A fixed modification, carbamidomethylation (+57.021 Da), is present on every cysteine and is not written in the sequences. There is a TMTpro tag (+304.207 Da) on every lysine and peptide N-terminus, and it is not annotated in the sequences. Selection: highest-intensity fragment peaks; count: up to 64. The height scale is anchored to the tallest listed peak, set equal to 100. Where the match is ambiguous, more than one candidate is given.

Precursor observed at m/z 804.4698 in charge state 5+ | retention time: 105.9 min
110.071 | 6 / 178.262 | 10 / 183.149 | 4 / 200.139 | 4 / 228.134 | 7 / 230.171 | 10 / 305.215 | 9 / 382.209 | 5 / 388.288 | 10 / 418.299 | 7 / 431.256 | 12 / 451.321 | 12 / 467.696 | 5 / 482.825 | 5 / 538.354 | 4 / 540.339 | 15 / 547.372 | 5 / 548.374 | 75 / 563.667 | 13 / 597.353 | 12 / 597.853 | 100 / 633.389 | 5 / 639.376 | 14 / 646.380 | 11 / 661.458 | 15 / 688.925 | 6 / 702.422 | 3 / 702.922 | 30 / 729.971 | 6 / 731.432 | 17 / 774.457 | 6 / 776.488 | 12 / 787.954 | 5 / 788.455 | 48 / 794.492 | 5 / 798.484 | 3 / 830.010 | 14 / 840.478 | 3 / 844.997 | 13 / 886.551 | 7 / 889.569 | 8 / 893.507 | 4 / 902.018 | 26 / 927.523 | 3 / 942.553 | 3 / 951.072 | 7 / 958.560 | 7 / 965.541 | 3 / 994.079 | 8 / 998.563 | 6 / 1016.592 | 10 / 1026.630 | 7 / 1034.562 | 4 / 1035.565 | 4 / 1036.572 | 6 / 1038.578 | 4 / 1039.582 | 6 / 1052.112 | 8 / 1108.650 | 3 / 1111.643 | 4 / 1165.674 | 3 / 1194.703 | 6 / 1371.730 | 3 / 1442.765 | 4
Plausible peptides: {"LNKDDPIGNINLAMEIAEKHLDIPK": "confident, 99%"}
Theoretical neutral mass: 4017.3079 Da; Backbone bonds with an ion: 23 of 24; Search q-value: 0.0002; Species: Mus musculus; Neutral mass: 4017.313 Da; Order not shown by the fragments: N2-K3
Fragment ions:
* 110.071 = imm H
* 200.139 = int. NI-CO
* 228.134 = int. NI
* 305.215 = cleaved tag
* 382.209 = int. PIGN
* 418.299 = b1
* 451.321 = y1
* 482.825 = b3 2+
* 540.339 = b4 2+
* 548.374 = y2
* 597.853 = b5 2+
* 633.389 = int. AEK
* 646.380 = b6 2+
* 661.458 = y3
* 702.922 = b7 2+
* 729.971 = y7 2+
* 731.432 = b8 2+
* 776.488 = y4
* 788.455 = b9 2+
* 794.492 = y8 2+
* 798.484 = int. KHLD
* 830.010 = y9 2+
* 844.997 = b10 2+
* 886.551 = y10 2+
* 889.569 = y5
* 893.507 = b11-NH3 2+
* 902.018 = b11 2+
* 942.553 = y11-NH3 2+
* 951.072 = y11 2+
* 958.560 = b12 2+
* 994.079 = b13 2+
* 1016.592 = y12 2+
* 1026.630 = y6
* 1052.112 = y13 2+
* 1108.650 = y14 2+
* 1165.674 = y15 2+
* 1194.703 = b5

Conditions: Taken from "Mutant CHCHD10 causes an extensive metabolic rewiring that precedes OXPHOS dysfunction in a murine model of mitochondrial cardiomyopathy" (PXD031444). Sample: Mus musculus. Sample conditions: material: heart. The proteins had been digested by trypsin. How were the spectra acquired? On Orbitrap Fusion Lumos, using HCD.